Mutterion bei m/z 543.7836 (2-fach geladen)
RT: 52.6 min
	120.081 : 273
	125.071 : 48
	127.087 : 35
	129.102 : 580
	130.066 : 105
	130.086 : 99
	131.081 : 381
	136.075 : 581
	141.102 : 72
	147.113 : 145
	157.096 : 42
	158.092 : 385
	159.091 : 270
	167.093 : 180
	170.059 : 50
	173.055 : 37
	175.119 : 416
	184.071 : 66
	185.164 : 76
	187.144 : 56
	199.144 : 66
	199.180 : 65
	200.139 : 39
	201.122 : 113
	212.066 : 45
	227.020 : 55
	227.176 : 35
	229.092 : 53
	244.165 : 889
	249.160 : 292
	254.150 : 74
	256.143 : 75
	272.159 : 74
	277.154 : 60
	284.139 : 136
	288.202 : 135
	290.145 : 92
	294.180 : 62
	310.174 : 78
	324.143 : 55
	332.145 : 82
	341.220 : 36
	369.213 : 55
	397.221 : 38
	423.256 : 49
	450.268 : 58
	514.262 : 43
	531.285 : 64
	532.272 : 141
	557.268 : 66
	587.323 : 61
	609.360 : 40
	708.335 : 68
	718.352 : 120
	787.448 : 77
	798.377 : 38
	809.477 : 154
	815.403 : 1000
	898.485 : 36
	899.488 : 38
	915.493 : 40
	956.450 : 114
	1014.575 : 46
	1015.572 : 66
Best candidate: [Carbamidomethyl]-TIPWLEDR
ID confidence: favoured
Measured neutral mass: 1085.553 Da
Explained peaks: 175.119 [y1]; 290.145 [y2]; 532.272 [y4]; 718.352 [y5]; 815.403 [y6]; 272.159 [b2]; 369.213 [b3]; 158.092 [y1-NH3]; 514.262 [y4-H2O]; 798.377 [y6-NH3]; 254.150 [b2-H2O]; 131.081 [a1]; 244.165 [a2]; 341.220 [a3]; 256.143 [internal PW-CO]; 284.139 [internal PW]; 397.221 [internal IPW]; 159.091 [immonium W]

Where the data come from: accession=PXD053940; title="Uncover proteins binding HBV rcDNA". Sample origin: Homo sapiens. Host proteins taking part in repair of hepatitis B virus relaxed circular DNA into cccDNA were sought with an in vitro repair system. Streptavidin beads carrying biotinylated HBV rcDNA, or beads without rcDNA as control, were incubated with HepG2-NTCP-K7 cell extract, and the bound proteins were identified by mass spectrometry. The sample: strain: HepG2-NTCP-K7; material: cell extract; time: 5 min; extract: streptavidin bead pull-down, urea elution. Peptides were generated by digestion with trypsin. Acquisition: HCD on Orbitrap Exploris 480.